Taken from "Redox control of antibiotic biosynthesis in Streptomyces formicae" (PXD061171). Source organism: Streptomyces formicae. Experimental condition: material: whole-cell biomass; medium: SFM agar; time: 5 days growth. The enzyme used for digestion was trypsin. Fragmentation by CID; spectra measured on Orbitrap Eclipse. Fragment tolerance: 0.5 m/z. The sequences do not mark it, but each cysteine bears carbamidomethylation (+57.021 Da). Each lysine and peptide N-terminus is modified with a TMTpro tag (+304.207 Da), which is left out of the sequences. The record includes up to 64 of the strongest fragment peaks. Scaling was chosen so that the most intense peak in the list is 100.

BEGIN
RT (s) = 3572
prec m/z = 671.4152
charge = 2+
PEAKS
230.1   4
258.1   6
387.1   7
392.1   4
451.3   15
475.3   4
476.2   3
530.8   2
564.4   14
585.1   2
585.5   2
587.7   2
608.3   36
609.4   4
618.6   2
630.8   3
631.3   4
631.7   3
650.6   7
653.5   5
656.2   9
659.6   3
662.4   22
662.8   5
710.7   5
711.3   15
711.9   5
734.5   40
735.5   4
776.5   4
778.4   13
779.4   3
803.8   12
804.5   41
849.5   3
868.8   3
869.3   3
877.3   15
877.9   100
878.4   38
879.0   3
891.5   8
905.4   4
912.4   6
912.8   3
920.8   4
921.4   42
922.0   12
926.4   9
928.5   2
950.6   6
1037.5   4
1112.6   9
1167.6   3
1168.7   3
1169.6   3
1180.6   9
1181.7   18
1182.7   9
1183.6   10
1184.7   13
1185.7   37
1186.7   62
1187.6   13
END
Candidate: STDGILK (0.98)
Mods: only the fixed ones; Molecular formula: C47[13C]14H106N10[15N]4O18; Calculated mass: 1340.8161 Da; Precursor mass error: -0.2 ppm; Intensity explained: 23%; Backbone bonds with an ion: 5 of 6; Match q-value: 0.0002; Protein match: Penicillin amidase (KY5_7669c, A0A291QME1); Location: 404-410; Species: Streptomyces formicae; Precursor neutral mass: 1340.816 Da
Fragment ions: b1 (392.1), y1 (451.3), b2-H2O (475.3), y2 (564.4), b3 (608.3), b3 isotope (609.4), precursor-H2O^2+ (662.4), y4 (734.5), y4 isotope (735.5), b5 (778.4), b5 isotope (779.4), y5 (849.5), b6 (891.5), y6 (950.6)